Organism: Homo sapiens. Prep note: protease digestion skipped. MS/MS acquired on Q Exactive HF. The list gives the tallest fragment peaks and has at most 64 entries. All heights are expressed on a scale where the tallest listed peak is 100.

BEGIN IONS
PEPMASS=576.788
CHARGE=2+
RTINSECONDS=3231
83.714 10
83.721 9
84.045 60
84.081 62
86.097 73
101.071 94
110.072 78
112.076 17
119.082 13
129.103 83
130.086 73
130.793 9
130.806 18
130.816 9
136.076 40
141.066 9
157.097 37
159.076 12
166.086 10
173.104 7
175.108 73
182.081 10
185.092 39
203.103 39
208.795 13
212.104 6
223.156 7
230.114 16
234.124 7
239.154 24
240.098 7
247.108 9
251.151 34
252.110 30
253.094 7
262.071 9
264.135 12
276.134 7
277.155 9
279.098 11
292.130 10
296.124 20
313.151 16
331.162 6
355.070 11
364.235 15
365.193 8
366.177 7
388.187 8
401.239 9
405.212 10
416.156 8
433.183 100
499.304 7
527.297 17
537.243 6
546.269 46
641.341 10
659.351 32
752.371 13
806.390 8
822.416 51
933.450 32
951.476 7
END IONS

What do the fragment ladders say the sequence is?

Precursor: m/z 576.788; charge: 2+; neutral mass: 1151.561 Da.

y ladder from the C-terminus, baseline water + proton = 19.018:
y1 182.081: +163.063 = Y
y2 296.124: +114.043 = N
y3 433.183: +137.059 = H
y4 546.269: +113.086 = L/I
y5 659.351: +113.082 = L/I
y6 822.416: +163.065 = Y
Remainder from the last y ion to MH+: 330.15 = a gap, left open

For the b series, read from the N-terminus and start from a proton (1.007):
b2 203.103: +202.096 = a gap that could be A + M, or C + V, or T + T
b3 331.162: +128.059 = Q

Together the steps give <202.096>QYLLHNY, with each open stretch written as its mass. L stands for leucine or isoleucine, which have the same mass.

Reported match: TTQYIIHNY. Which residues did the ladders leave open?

The gap of 202.096 is TT, calculated 202.095.
Total: 1151.561 Da calculated, 1151.561 Da from the precursor.

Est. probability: 0.99
Explained peaks:
mz,ion
182.08,y1
296.12,y2
433.18,y3
546.27,y4
659.35,y5
822.42,y6
203.10,b2
331.16,b3
279.10,y2-NH3
416.16,y3-NH3
933.45,y7-NH3
185.09,b2-H2O
313.15,b3-H2O
175.11,a2
212.10,int(TQ-H2O)
223.16,int(IH-CO)
230.11,int(TQ)
251.15,int(IH)
252.11,int(HN)
264.14,int(QY-CO)
277.16,int(YI)
292.13,int(QY)
364.24,int(IIH)
365.19,int(IHN)
405.21,int(QYI)
527.30,int(YIIH)
84.05,Q-NH3 immonium
86.10,L/I immonium
101.07,Q immonium
110.07,H immonium
136.08,Y immonium